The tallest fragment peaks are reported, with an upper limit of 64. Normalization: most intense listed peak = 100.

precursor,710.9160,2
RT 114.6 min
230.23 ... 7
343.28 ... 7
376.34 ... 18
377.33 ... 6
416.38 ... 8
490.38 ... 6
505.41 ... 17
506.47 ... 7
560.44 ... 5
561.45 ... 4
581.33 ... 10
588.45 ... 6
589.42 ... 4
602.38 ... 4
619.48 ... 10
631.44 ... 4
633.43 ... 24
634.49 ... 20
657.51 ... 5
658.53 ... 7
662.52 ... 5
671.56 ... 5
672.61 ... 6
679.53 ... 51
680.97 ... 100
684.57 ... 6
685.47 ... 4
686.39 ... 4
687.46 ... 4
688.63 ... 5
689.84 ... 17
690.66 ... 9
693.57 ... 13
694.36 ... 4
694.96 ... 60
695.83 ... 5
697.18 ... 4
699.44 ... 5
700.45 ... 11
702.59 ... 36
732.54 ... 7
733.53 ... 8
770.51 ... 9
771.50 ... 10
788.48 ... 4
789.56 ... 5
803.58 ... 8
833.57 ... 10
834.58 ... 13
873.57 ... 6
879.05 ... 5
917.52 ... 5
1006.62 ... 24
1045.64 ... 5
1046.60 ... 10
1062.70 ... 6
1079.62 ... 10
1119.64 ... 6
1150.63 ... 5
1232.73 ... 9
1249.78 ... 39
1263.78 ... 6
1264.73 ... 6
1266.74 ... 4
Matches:
  FIVDLTVQEK[TMT6plex] 0.99
Modifications: a TMT 6/10/11-plex tag on K10
Formula: C63[13C]4H110N13[15N]O19
Calculated monoisotopic mass: 1419.8176 Da
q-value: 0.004
Residues whose order the peaks leave open: F1-I2, V3-L5
Ions assigned:
230.23 ... 7 ?
343.28 ... 7 b3-NH3+
376.34 ... 18 y1+
377.33 ... 6 y1+ isotope
416.38 ... 8 ?
490.38 ... 6 ?
505.41 ... 17 y2+
506.47 ... 7 y2+ isotope
560.44 ... 5 a5+
561.45 ... 4 ?
581.33 ... 10 y8++
588.45 ... 6 b5+
589.42 ... 4 ?
602.38 ... 4 ?
619.48 ... 10 ?
631.44 ... 4 ?
633.43 ... 24 y3+
634.49 ... 20 ?
657.51 ... 5 ?
658.53 ... 7 ?
662.52 ... 5 ?
671.56 ... 5 b6-H2O+
672.61 ... 6 ?
679.53 ... 51 ?
680.97 ... 100 ?
684.57 ... 6 ?
685.47 ... 4 ?
686.39 ... 4 ?
687.46 ... 4 ?
688.63 ... 5 ?
689.84 ... 17 ?
690.66 ... 9 ?
693.57 ... 13 ?
694.36 ... 4 ?
694.96 ... 60 ?
695.83 ... 5 ?
697.18 ... 4 ?
699.44 ... 5 ?
700.45 ... 11 ?
702.59 ... 36 ?
732.54 ... 7 y4+
733.53 ... 8 ?
770.51 ... 9 b7-H2O+
771.50 ... 10 b7-NH3+
788.48 ... 4 b7+
789.56 ... 5 ?
803.58 ... 8 ?
833.57 ... 10 y5+
834.58 ... 13 ?
873.57 ... 6 ?
879.05 ... 5 ?
917.52 ... 5 ?
1006.62 ... 24 ?
1045.64 ... 5 b9+
1046.60 ... 10 ?
1062.70 ... 6 ?
1079.62 ... 10 ?
1119.64 ... 6 ?
1150.63 ... 5 ?
1232.73 ... 9 ?
1249.78 ... 39 ?
1263.78 ... 6 ?
1264.73 ... 6 ?
1266.74 ... 4 ?

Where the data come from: Origin (species): Homo sapiens. Experimental condition: run type: fraction series; strain: Jurkat; material: cells; health: T-cell acute lymphoblastic leukemia cell line; time: 4 hours; tmt channels: vehicle (DMSO) x3, ALV1 1 µM, ALV2 1 µM; fraction: 10. The proteins were cleaved with trypsin. The instrument was Orbitrap Fusion Lumos, and the fragmentation method was CID. Expect fragment mass errors of up to 0.5 m/z.